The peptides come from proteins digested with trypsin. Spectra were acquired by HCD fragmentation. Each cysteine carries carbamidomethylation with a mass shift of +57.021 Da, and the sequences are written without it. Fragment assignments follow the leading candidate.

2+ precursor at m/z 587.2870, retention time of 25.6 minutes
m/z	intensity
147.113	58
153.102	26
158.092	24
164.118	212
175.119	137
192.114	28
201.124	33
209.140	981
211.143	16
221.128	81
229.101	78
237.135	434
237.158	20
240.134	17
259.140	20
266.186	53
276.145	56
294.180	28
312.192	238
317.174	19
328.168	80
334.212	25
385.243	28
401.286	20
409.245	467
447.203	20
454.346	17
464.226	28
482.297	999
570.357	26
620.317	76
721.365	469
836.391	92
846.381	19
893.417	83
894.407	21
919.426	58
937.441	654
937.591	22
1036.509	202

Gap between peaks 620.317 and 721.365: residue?
The two peaks differ by 101.048; this matches threonine (T), residue mass 101.048.

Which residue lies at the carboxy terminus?
R (arginine).

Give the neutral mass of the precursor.
Applying (m/z − 1.00728) × 2 yields 1172.559 Da.

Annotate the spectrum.
y1 +R 175.119, y4 +GMT 464.226, y6 +GV 620.317, y7 +T 721.365, y8 +D 836.391, y9 +T 937.441, y10 +V 1036.509, b2 +HV 237.135, y1-NH3 158.092, y2-NH3 259.140, y4-NH3 447.203, y9-H2O 919.426, a2 209.140, int. VT 201.124

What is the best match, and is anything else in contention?
HVTDTGVGMTR, almost certain